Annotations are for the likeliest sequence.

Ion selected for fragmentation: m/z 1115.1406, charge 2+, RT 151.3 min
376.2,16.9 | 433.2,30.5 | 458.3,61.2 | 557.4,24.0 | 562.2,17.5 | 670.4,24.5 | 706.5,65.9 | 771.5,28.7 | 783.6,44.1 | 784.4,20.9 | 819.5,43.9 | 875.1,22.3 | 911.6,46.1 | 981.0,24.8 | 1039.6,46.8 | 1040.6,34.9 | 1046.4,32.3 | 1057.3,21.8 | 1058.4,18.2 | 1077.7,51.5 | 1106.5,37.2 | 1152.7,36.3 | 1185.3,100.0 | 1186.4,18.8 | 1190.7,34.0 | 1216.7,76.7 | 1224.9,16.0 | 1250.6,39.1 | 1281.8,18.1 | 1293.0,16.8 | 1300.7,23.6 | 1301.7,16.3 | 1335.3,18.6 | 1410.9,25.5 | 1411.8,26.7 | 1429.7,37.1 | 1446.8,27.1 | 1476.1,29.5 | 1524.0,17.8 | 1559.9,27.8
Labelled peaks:
y1 376.2
y2 433.2
y5 706.5
y6 819.5
y8 1077.7
y9 1190.7
y11 1446.8
y12 1559.9
b2 458.3
b3 557.4
b4 670.4
b5 783.6
b6 911.6
b7 1039.6
b8 1152.7
b9 1281.8
b10 1410.9
b11 1524.0
y10-H2O 1300.7
y12-H2O++ 771.5
precursor-H2O++ 1106.5
b5 M+1 784.4
b7 M+1 1040.6
b10 M+1 1411.8
Best match: (tmt)-IDVLLQQIEELGSEGK(tmt)
Chance of being right: 99%
Monoisotopic mass: 2228.2670 Da
Mass error: -0.1 ppm
Explained intensity: 62%
Bond coverage: 12 of 15
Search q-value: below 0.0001
Source protein: Luc7-like protein 3 (LUC7L3, O95232)
Location: 136-151
Species: Homo sapiens
Observed mass: 2228.267 Da

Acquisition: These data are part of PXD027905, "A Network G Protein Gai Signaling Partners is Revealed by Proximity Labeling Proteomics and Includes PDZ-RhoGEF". Organism(s): Homo sapiens. Cleavage enzyme: trypsin. Instrument: Orbitrap Fusion (fragmentation by CID). The fragment scans are low resolution (about ±0.5 m/z).